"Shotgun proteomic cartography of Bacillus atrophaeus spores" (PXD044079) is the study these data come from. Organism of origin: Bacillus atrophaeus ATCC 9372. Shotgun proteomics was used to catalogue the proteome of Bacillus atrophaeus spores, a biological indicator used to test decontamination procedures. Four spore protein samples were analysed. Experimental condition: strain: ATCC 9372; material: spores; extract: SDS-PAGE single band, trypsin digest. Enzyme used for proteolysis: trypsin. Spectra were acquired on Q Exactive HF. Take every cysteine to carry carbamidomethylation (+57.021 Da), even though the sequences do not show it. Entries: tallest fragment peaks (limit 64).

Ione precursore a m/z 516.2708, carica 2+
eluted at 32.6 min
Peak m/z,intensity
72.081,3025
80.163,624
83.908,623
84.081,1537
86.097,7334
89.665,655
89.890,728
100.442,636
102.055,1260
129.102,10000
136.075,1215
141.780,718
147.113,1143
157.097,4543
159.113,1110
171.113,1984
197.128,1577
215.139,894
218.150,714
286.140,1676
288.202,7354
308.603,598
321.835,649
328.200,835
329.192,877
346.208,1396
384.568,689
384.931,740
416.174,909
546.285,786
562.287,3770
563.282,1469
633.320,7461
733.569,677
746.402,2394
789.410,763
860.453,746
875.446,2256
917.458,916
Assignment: GVELASEQAK (confidence 0.99)
Modified residues: none
Molecular formula: C43H74N12O17
Calculated monoisotopic mass: 1030.5295 Da
Mass error: -2.4 ppm
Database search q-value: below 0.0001
From protein: Malonyl CoA-acyl carrier protein transacylase (BATR1942_05745, A0ABN3ZBF4)
Location: 175-184
Observed mass: 1030.527 Da
Residues whose order the peaks leave open: G1-V2, S6-E7
Matched peaks:
72.081,V immonium
84.081,K-NH3 immonium
86.097,L/I immonium
102.055,E immonium
129.102,a2
147.113,y1
157.097,b2
218.150,y2
286.140,b3
328.200,y3-H2O
346.208,y3
562.287,y5
633.320,y6
746.402,y7
875.446,y8